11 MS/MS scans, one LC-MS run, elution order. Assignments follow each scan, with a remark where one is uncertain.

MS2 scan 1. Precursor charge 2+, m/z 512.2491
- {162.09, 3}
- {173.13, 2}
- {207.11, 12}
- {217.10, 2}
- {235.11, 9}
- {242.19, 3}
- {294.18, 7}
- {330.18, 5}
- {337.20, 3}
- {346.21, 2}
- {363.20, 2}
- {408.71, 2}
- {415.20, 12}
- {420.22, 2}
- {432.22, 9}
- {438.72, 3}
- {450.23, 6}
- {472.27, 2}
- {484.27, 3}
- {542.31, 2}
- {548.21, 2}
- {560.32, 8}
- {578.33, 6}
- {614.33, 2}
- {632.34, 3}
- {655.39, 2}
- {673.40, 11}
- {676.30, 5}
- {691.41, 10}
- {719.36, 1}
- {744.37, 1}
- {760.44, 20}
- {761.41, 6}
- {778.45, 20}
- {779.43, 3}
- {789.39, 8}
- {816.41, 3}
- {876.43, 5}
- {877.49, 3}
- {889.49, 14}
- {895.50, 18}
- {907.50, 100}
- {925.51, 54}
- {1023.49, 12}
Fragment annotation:
| m/z | ion |
|---|---|
| 294.18 | y2+ +FK |
| 548.21 | y4+ +SS[+79.9663] |
| 676.30 | y5+ +K |
| 789.39 | y6+ +L |
| 876.43 | y7+ +S |
| 438.72 | y7++ |
| 235.11 | b2+ +FS |
| 363.20 | y3-H3PO4+ |
| 450.23 | y4-H3PO4+ |
| 578.33 | y5-H3PO4+ |
| 691.41 | y6-H3PO4+ |
| 346.21 | y6-H3PO4++ |
| 778.45 | y7-H3PO4+ |
| 217.10 | b2-H2O+ |
| 330.18 | b3-H2O+ |
| 632.34 | b6-H3PO4+ |
| 207.11 | a2+ |
| 1023.49 | parent+ |
Top hit: FSLKSS[+79.9663]FK
Confidence: 75%
Runners-up: FSLKS[+79.9663]SFK (prob. 20%)

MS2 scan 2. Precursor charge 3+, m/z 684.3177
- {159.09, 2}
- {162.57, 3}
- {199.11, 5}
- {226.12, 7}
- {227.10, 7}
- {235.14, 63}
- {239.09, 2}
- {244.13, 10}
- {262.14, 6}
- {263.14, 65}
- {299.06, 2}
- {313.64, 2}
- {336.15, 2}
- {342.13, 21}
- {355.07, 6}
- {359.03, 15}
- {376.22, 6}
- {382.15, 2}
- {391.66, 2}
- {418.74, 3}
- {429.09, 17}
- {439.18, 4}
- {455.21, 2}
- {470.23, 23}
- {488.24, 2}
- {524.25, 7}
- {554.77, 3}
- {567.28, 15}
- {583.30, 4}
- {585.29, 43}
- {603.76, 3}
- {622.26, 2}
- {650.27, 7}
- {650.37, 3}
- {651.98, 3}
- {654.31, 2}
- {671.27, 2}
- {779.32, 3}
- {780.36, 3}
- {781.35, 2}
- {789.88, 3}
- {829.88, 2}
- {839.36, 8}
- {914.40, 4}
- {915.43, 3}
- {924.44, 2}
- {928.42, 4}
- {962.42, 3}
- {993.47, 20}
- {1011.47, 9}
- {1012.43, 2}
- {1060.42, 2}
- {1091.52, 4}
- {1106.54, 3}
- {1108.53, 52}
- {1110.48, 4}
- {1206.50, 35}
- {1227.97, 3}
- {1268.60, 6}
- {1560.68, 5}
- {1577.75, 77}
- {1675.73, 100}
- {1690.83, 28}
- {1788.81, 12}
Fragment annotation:
| m/z | ion |
|---|---|
| 262.14 | y2+ +DK |
| 488.24 | y4+ +PE |
| 585.29 | y5+ +P |
| 1206.50 | y10+ |
| 603.76 | y10++ |
| 1675.73 | y14+ |
| 1788.81 | y15+ +L |
| 263.14 | b2+ +VY |
| 376.22 | b3+ +L |
| 244.13 | y2-H2O+ |
| 470.23 | y4-H2O+ |
| 567.28 | y5-H2O+ |
| 654.31 | y6-H3PO4+ |
| 1011.47 | y9-H3PO4+ |
| 1108.53 | y10-H3PO4+ |
| 554.77 | y10-H3PO4++ |
| 1577.75 | y14-H3PO4+ |
| 1690.83 | y15-H3PO4+ |
| 235.14 | a2+ |
| 199.11 | int. PE-CO |
| 227.10 | int. PE |
| 342.13 | int. PED |
| 439.18 | int. PPED |
| 455.21 | int. LPED |
Top hit: VYLPEDKPPPYS[+79.9663]PPEDK
Confidence: 99%

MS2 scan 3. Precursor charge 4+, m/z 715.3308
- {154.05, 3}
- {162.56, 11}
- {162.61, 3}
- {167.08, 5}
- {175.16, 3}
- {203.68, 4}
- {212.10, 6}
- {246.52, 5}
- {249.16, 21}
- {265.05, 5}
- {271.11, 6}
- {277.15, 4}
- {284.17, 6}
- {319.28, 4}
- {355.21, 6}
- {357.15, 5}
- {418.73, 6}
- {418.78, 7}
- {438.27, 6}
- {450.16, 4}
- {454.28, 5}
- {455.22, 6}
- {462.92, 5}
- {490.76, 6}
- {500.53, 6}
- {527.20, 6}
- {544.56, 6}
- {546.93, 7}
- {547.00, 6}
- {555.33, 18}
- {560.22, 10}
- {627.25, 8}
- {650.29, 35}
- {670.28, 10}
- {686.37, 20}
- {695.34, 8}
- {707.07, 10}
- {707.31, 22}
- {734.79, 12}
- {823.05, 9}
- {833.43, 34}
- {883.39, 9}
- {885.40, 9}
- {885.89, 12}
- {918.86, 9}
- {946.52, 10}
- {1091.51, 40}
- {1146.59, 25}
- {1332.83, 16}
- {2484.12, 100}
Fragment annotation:
| m/z | ion |
|---|---|
| 284.17 | y2+ +HK |
| 355.21 | y3+ +A |
| 454.28 | y4+ +V |
| 555.33 | y5+ +T |
| 686.37 | y6+ +M |
| 833.43 | y7+ +F |
| 946.52 | y8+ +I |
| 1146.59 | y10+ +EA |
| 2484.12 | y23+ |
| 212.10 | b2+ +NP |
| 357.15 | b3-H2O+ |
| 450.16 | int. YGND |
Top hit: NPYGNDDGGRNNSDHVEAIFMTVAHK
Confidence: 90%

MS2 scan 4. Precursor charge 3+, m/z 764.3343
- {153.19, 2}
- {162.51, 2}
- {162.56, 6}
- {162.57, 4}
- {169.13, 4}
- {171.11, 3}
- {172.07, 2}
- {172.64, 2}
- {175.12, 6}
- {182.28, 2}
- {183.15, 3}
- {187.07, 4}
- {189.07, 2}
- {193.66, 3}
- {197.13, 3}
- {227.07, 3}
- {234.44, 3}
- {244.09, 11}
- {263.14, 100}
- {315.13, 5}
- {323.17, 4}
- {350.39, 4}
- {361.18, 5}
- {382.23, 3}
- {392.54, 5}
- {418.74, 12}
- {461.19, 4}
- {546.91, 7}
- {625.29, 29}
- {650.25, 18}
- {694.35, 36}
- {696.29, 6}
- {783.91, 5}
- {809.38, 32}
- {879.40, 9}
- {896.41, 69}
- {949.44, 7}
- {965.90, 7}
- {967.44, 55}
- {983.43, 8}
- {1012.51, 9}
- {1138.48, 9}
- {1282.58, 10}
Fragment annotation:
| m/z | ion |
|---|---|
| 175.12 | y1+ +R |
| 361.18 | y3+ +GE |
| 694.35 | y6+ +FSV |
| 809.38 | y7+ +D |
| 896.41 | y8+ +S |
| 967.44 | y9+ +A |
| 171.11 | b2+ +AV |
| 1138.48 | b11+ |
| 949.44 | y9-H2O+ |
| 187.07 | int. DA |
| 244.09 | int. QD |
| 315.13 | int. AQD |
Top hit: AVTS[+79.9663]PTSNTAQDAASDFSVGER
Confidence: 60%
Runners-up: AVT[+79.9663]SPTSNTAQDAASDFSVGER (prob. 10%); AVTSPTS[+79.9663]NTAQDAASDFSVGER (prob. 5%); AVTSPTSNT[+79.9663]AQDAASDFSVGER (prob. 5%)

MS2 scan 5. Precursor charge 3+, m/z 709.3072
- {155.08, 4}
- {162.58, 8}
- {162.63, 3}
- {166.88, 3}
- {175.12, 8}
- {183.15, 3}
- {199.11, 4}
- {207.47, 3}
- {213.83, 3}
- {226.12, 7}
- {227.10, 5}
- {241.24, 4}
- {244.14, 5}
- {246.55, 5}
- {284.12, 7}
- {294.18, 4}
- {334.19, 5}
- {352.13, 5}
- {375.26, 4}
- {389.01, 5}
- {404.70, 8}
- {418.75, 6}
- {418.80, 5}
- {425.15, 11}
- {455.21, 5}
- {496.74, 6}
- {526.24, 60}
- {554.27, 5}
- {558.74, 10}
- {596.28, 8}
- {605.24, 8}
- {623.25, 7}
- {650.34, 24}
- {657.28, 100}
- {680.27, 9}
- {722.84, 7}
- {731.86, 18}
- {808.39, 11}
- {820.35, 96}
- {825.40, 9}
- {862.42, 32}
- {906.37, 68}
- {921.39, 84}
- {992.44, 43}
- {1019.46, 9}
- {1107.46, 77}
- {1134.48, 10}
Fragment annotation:
| m/z | ion |
|---|---|
| 175.12 | y1+ +R |
| 526.24 | y4+ +GYM |
| 657.28 | y5+ +M |
| 820.35 | y6+ +Y |
| 921.39 | y7+ +T |
| 992.44 | y8+ +A |
| 1107.46 | y9+ +D |
| 244.14 | b2+ +SR |
| 425.15 | b3+ +T[+79.9663] |
| 623.25 | b5+ +PT |
| 680.27 | b6+ +G |
| 906.37 | b8+ +PE |
| 1019.46 | b9+ +L |
| 1134.48 | b10+ +D |
| 605.24 | b5-H2O+ |
| 808.39 | b8-H3PO4+ |
| 404.70 | b8-H3PO4++ |
| 558.74 | b10-H2O++ |
| 554.27 | b11-H3PO4++ |
| 155.08 | int. GP |
| 199.11 | int. PT |
| 227.10 | int. PE |
| 284.12 | int. GPE |
| 352.13 | int. YMG |
| 455.21 | int. PELD |
Top hit: SRT[+79.9663]PTGPELDATYMGYMR
Confidence: 90%
Runners-up: S[+79.9663]RTPTGPELDATYMGYMR (prob. 5%)

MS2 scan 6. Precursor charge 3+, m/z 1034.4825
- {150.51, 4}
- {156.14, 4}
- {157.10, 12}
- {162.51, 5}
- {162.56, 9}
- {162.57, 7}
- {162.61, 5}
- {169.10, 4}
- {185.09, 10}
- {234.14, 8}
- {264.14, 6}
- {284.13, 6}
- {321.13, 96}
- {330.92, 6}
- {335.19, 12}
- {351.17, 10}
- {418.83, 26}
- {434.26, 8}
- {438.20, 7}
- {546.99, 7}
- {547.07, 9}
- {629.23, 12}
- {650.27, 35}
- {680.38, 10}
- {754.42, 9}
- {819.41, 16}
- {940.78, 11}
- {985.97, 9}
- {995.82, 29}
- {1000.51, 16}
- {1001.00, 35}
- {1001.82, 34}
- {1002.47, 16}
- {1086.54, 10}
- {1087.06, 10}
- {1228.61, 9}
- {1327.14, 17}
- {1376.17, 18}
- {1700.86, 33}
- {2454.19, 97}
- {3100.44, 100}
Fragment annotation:
| m/z | ion |
|---|---|
| 234.14 | y2+ +SK |
| 335.19 | y3+ +T |
| 434.26 | y4+ +V |
| 680.38 | y12++ |
| 1700.86 | y15+ +PED |
| 1000.51 | y18++ +PAM |
| 1086.54 | y20++ +TA |
| 1327.14 | y25++ |
| 185.09 | b2+ +SP |
| 264.14 | b3-H2O+ |
| 351.17 | b4-H3PO4+ |
| 629.23 | b6-H2O+ |
| 157.10 | a2+ |
| 1001.82 | parent-H3PO4+++ |
| 284.13 | int. PAD |
Top hit: SPPS[+79.9663]PTPADTAPAMPEDNRPSTWALVTSK
Confidence: 75%
Runners-up: S[+79.9663]PPSPTPADTAPAMPEDNRPSTWALVTSK (prob. 10%)

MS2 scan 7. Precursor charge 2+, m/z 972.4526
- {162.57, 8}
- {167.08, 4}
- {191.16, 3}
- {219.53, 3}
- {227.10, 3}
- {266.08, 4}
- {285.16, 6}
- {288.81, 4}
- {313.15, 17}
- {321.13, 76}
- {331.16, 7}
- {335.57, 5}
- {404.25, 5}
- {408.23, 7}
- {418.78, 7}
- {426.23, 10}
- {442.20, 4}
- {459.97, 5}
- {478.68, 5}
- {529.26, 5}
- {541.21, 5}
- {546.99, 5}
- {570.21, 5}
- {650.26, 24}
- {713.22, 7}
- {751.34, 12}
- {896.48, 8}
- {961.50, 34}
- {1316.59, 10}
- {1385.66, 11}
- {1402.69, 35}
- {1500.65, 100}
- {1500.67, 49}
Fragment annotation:
| m/z | ion |
|---|---|
| 404.25 | y4+ |
| 961.50 | y9+ |
| 1316.59 | y12+ +STS[+79.9663] |
| 1500.67 | y14+ +PS |
| 331.16 | b4+ |
| 1402.69 | y14-H3PO4+ |
| 313.15 | b4-H2O+ |
| 426.23 | b5-H2O+ |
Top hit: GSSVLPSSTS[+79.9663]PISMESAVK
Confidence: 65%
Runners-up: GSSVLPSS[+79.9663]TSPISMESAVK (prob. 15%); GSSVLPSST[+79.9663]SPISMESAVK (prob. 10%)

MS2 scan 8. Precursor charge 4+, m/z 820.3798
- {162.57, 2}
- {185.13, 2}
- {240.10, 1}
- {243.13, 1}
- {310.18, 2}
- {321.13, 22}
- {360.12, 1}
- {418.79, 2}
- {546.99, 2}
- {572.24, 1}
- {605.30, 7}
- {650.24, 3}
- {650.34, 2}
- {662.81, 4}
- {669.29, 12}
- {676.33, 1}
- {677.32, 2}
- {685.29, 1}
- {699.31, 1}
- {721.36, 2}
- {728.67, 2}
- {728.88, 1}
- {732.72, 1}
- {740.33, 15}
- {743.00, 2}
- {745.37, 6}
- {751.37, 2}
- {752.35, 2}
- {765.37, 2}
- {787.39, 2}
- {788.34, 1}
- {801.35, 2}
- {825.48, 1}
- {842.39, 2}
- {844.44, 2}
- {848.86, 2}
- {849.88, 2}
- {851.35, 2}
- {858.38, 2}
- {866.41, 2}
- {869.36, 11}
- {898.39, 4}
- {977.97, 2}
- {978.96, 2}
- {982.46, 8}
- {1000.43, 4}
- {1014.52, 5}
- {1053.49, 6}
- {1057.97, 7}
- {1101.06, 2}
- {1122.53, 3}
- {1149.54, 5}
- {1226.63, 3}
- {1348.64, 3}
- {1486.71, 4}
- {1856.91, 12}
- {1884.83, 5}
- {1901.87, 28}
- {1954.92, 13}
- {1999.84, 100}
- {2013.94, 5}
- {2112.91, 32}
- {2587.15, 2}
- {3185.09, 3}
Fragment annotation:
| m/z | ion |
|---|---|
| 310.18 | y2+ +YK |
| 572.24 | y4+ +M[+15.9949]D |
| 669.29 | y5+ +P |
| 740.33 | y6+ +A |
| 869.36 | y7+ +E |
| 982.46 | y8+ +L |
| 1053.49 | y9+ +A |
| 699.31 | b11++ |
| 1884.83 | b16+ |
| 1999.84 | b17+ +D |
| 1000.43 | b17++ |
| 2112.91 | b18+ +L |
| 605.30 | y5-CH4SO+ |
| 676.33 | y6-CH4SO+ |
| 851.35 | y7-H2O+ |
| 1149.54 | y10-NH3+ |
| 1348.64 | y24-H3PO4++ |
| 765.37 | b13-H3PO4++ |
| 848.86 | b14-H2O++ |
| 898.39 | b15-H2O++ |
| 1901.87 | b17-H3PO4+ |
| 185.13 | int. LA |
| 243.13 | int. LE |
| 360.12 | int. PM[+15.9949]D |
Top hit: VTQREHS[+79.9663]NEHVTESVADLLALEAPM[+15.9949]DYK
Confidence: 45%
Runners-up: VT[+79.9663]QREHSNEHVTESVADLLALEAPM[+15.9949]DYK (prob. 15%); VTQREHSNEHVTES[+79.9663]VADLLALEAPM[+15.9949]DYK (prob. 15%); VTQREHSNEHVT[+79.9663]ESVADLLALEAPM[+15.9949]DYK (prob. 10%)

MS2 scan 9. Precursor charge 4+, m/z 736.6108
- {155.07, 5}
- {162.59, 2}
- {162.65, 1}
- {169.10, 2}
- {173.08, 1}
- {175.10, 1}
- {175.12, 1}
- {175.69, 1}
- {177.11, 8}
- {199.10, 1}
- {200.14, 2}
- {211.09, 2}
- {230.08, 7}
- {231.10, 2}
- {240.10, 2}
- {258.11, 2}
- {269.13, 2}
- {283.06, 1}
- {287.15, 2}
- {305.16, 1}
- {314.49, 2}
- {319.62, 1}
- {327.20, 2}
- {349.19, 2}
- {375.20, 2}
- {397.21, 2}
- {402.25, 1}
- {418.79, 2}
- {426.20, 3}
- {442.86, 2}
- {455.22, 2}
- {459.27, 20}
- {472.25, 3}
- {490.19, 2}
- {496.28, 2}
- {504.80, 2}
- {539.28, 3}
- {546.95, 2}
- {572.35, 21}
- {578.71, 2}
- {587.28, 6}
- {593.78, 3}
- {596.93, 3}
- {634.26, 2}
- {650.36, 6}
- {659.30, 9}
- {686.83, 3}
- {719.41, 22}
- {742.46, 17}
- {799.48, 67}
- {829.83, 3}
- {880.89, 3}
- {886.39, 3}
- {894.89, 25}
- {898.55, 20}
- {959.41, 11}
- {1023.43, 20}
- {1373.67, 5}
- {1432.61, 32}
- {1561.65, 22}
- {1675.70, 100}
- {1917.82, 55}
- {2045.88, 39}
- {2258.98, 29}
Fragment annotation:
| m/z | ion |
|---|---|
| 175.12 | y1+ +R |
| 402.25 | y3+ +NL |
| 459.27 | y4+ +G |
| 572.35 | y5+ +I |
| 742.46 | y7+ +GI |
| 799.48 | y8+ +G |
| 898.55 | y9+ +V |
| 472.25 | b4+ |
| 587.28 | b5+ +D |
| 593.78 | b10++ |
| 659.30 | b11++ +M |
| 1432.61 | b12+ +D |
| 1561.65 | b13+ +E |
| 1675.70 | b14+ +N |
| 894.89 | b15++ +L |
| 596.93 | b15+++ |
| 1917.82 | b16+ +E |
| 959.41 | b16++ |
| 2045.88 | b17+ +Q |
| 1023.43 | b17++ |
| 2258.98 | b20+ +VGG |
| 455.22 | b4-NH3+ |
| 886.39 | b15-NH3++ |
| 240.10 | int. EQ-H2O |
| 258.11 | int. EQ |
| 327.20 | int. VGGI |
Top hit: RVTDDARENEMDENLEQVGGIIGNLR
Confidence: 99%

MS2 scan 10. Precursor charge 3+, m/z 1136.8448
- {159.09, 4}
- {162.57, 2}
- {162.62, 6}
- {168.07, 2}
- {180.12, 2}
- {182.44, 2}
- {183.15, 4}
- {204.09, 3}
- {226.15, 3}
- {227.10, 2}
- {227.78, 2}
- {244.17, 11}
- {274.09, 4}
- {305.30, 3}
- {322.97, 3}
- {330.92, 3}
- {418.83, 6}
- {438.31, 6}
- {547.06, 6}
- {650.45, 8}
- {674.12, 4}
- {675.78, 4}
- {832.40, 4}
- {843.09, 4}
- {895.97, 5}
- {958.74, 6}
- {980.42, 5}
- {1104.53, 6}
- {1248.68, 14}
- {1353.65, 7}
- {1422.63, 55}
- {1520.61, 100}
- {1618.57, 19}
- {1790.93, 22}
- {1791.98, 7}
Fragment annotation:
| m/z | ion |
|---|---|
| 244.17 | y2+ +PK |
| 832.40 | y7+ |
| 1618.57 | y13+ |
| 438.31 | b4+ |
| 1248.68 | b12+ |
| 1790.93 | b16+ |
| 895.97 | b16++ |
| 226.15 | y2-H2O+ |
| 1520.61 | y13-H3PO4+ |
| 227.10 | int. PE |
| 159.09 | imm. W |
Top hit: KVPIPEGLDLDAWINEPPS[+79.9663]ES[+79.9663]ESEDEKPK
Confidence: 50%

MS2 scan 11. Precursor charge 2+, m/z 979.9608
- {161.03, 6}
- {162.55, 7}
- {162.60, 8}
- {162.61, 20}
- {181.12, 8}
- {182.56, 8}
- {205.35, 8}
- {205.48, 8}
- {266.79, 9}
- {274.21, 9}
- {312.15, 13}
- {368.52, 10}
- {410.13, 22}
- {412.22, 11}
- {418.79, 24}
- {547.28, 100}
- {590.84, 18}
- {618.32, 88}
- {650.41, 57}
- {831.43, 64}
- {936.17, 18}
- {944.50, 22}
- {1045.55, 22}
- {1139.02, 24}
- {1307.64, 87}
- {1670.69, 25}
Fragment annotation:
| m/z | ion |
|---|---|
| 547.28 | y5+ |
| 618.32 | y6+ +A |
| 831.43 | y8+ +NV |
| 944.50 | y9+ +L |
| 1045.55 | y10+ +T |
| 1307.64 | y12+ +DF |
| 410.13 | b3+ +S[+79.9663]LE |
| 312.15 | b3-H3PO4+ |
Top hit: S[+79.9663]LELEDFTLNVAPTSSR
Confidence: 90%

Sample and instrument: Organism(s): Carassius carassius. Sample conditions: material: brain; extract: phosphopeptides (TiO2 enrichment). Proteins were subjected to digestion with trypsin. For these measurements the instrument was Q Exactive.